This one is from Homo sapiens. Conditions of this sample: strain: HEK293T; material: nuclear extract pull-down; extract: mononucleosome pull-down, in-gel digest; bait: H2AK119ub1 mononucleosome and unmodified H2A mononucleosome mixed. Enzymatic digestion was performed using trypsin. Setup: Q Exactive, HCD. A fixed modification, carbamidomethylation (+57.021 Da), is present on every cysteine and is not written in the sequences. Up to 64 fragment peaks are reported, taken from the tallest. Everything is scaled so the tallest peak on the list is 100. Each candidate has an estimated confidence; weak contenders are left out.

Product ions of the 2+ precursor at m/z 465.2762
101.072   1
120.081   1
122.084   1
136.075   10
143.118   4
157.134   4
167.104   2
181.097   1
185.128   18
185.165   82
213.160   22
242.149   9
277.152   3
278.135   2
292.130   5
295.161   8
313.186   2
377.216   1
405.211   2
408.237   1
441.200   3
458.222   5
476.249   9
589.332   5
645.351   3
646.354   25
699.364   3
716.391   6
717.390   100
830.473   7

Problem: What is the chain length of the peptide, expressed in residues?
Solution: A total of 8 residues.

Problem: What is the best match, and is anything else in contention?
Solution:
1) VIAGLYQR(+10.01) (confidence 0.99)

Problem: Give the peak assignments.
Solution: 101.072 imm. Q; 136.075 imm. Y; 185.128 y_1; 185.165 a_2; 213.160 b_2; 242.149 IAG internal; 277.152 LY internal; 292.130 YQ internal; 313.186 y_2; 405.211 LYQ internal; 476.249 y_3; 589.332 y_4; 646.354 y_5; 717.390 y_6; 830.473 y_7

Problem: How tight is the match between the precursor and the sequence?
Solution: Referenced to the computed m/z of 465.2758, the error is +0.9 ppm.